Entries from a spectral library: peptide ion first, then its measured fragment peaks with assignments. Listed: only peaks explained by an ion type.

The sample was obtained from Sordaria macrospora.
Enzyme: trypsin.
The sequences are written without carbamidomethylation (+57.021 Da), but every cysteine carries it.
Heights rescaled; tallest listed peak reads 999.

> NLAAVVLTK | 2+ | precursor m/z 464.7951
mz 72.081 abund 187 imm. V
mz 84.081 abund 71 imm. K-NH3
mz 86.097 abund 483 imm. L/I
mz 87.056 abund 56 a1
mz 129.102 abund 98 y1-H2O
mz 130.086 abund 37 y1-NH3
mz 143.118 abund 20 internal-AV-CO
mz 147.113 abund 75 y1
mz 157.134 abund 26 internal-LA-CO
mz 171.113 abund 24 internal-AV
mz 185.128 abund 29 internal-LA
mz 199.144 abund 18 internal-VV
mz 200.139 abund 999 a2
mz 211.108 abund 37 b2-NH3
mz 228.134 abund 285 b2
mz 230.151 abund 23 y2-H2O
mz 242.150 abund 136 internal-AAV
mz 248.160 abund 150 y2
mz 270.181 abund 60 internal-AVV
mz 282.145 abund 40 b3-NH3
mz 299.171 abund 83 b3
mz 341.219 abund 128 internal-AAVV
mz 355.232 abund 45 internal-LAAV
mz 361.244 abund 155 y3
mz 383.266 abund 28 internal-AVVL
mz 456.282 abund 33 precursor-NH3^2
mz 460.315 abund 131 y4
mz 559.383 abund 80 y5
mz 630.419 abund 188 y6
mz 701.457 abund 386 y7
Assignment confidence: secure

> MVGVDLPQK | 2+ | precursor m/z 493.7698
mz 70.065 abund 80 imm. P
mz 72.081 abund 187 imm. V
mz 84.045 abund 65 imm. Q-NH3
mz 84.081 abund 43 imm. K-NH3
mz 86.097 abund 270 imm. L/I
mz 101.072 abund 36 imm. Q
mz 104.053 abund 296 imm. M
mz 129.102 abund 100 y1-H2O
mz 130.086 abund 16 y1-NH3
mz 147.113 abund 52 y1
mz 157.096 abund 23 internal-VG
mz 203.122 abund 999 a2
mz 226.119 abund 154 internal-PQ
mz 258.144 abund 20 y2-NH3
mz 272.125 abund 72 internal-GVD
mz 275.170 abund 14 y2
mz 288.139 abund 64 b3
mz 354.215 abund 22 y3-H2O
mz 372.224 abund 530 y3
mz 385.208 abund 23 internal-GVDL
mz 485.310 abund 142 y4
mz 600.337 abund 83 y5
mz 699.398 abund 14 y6
mz 756.420 abund 838 y7
mz 855.489 abund 86 y8
Assignment confidence: secure